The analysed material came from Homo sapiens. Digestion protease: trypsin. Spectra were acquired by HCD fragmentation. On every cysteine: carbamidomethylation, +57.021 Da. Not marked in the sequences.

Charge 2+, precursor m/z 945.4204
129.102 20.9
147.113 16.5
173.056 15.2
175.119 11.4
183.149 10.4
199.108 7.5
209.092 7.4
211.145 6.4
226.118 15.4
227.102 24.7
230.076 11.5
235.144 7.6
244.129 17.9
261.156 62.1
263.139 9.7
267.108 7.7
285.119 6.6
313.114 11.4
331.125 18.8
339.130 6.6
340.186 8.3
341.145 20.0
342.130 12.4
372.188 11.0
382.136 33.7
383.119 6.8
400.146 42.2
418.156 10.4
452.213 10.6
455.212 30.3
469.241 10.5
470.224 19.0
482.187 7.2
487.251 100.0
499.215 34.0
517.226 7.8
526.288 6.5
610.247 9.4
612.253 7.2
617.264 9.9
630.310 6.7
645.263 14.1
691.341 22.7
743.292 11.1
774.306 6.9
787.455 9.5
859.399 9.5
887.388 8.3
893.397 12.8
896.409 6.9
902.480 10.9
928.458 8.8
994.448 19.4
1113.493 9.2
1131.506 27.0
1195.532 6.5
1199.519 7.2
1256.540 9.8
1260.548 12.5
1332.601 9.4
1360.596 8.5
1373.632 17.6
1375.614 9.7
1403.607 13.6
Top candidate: [Carbamyl]-EGTSVLEHTSDGFPENK
Estimated probability: 90%
Chemical formula: C79H120N22O32
Monoisotopic mass: 1888.8439 Da
Error: -9.3 ppm
Intensity explained: 68%
Protein's organism: Homo sapiens
Precursor neutral mass: 1888.826 Da
Residues whose order the peaks leave open: S10-D11, P14-E15
Peak labels:
129.102 20.9 y1-H2O
147.113 16.5 y1
173.056 15.2 b1
175.119 11.4 none
183.149 10.4 none
199.108 7.5 int. PE-CO
209.092 7.4 int. PE-H2O
211.145 6.4 none
226.118 15.4 none
227.102 24.7 int. PE
230.076 11.5 b2
235.144 7.6 none
244.129 17.9 y2-NH3
261.156 62.1 y2
263.139 9.7 none
267.108 7.7 int. EH
285.119 6.6 none
313.114 11.4 b3-H2O
331.125 18.8 b3
339.130 6.6 none
340.186 8.3 none
341.145 20.0 int. PEN
342.130 12.4 none
372.188 11.0 y3-H2O
382.136 33.7 none
383.119 6.8 none
400.146 42.2 b4-H2O
418.156 10.4 b4
452.213 10.6 none
455.212 30.3 none
469.241 10.5 y4-H2O
470.224 19.0 y4-NH3
482.187 7.2 none
487.251 100.0 y4
499.215 34.0 b5-H2O
517.226 7.8 b5
526.288 6.5 none
610.247 9.4 none
612.253 7.2 none
617.264 9.9 none
630.310 6.7 b6
645.263 14.1 none
691.341 22.7 y6
743.292 11.1 none
774.306 6.9 none
787.455 9.5 none
859.399 9.5 y16++
887.388 8.3 none
893.397 12.8 y8
896.409 6.9 b8
902.480 10.9 none
928.458 8.8 none
994.448 19.4 y9
1113.493 9.2 y10-H2O
1131.506 27.0 y10
1195.532 6.5 none
1199.519 7.2 b11
1256.540 9.8 b12
1260.548 12.5 y11
1332.601 9.4 none
1360.596 8.5 none
1373.632 17.6 y12
1375.614 9.7 a13
1403.607 13.6 b13